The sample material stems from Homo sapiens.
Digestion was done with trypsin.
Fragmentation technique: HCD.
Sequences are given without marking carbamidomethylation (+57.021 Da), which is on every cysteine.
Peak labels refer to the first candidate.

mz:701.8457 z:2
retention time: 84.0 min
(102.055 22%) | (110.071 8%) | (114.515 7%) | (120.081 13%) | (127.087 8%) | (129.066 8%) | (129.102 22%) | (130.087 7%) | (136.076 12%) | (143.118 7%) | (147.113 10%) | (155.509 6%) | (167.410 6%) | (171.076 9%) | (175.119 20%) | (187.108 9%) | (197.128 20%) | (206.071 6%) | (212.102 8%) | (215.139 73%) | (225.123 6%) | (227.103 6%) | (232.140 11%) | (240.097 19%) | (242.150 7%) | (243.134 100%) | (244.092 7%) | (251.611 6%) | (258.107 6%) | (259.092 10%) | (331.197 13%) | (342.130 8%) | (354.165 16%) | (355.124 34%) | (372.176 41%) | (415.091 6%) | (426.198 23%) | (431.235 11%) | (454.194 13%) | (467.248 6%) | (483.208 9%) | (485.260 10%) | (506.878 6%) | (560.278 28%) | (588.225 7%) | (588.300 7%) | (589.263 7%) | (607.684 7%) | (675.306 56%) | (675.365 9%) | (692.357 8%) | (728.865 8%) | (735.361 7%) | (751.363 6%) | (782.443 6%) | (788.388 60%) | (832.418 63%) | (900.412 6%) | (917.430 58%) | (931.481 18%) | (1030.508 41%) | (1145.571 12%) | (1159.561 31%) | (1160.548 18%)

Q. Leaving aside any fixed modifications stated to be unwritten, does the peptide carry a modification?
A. None.

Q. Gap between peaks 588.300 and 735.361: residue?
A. The two peaks differ by 147.061; this matches phenylalanine (F), residue mass 147.068.

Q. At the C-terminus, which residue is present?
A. K, that is, lysine.

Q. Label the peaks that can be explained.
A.
mz,ion
147.113,y1 +K
331.197,y3 +SP
588.300,y5 +QE
735.361,y6 +F
832.418,y7 +P
931.481,y8 +V
1145.571,y10 +DV
258.107,b2 +EQ
129.102,y1-H2O
130.087,y1-NH3
240.097,b2-H2O
355.124,b3-H2O
454.194,b4-H2O
102.055,a1
589.263,internal-PFQES
120.081,Imm-F

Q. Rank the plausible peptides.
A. EQDVVPFQESPK (0.99)
Probable co-eluting peptide: LEELELDEQQR [z=2] - y1 175.119, b2 243.134, b3 372.176, y3 431.235, b4 485.260, y4 560.278, y5 675.306, y6 788.388, y7 917.430, y8 1030.508, y9 1159.561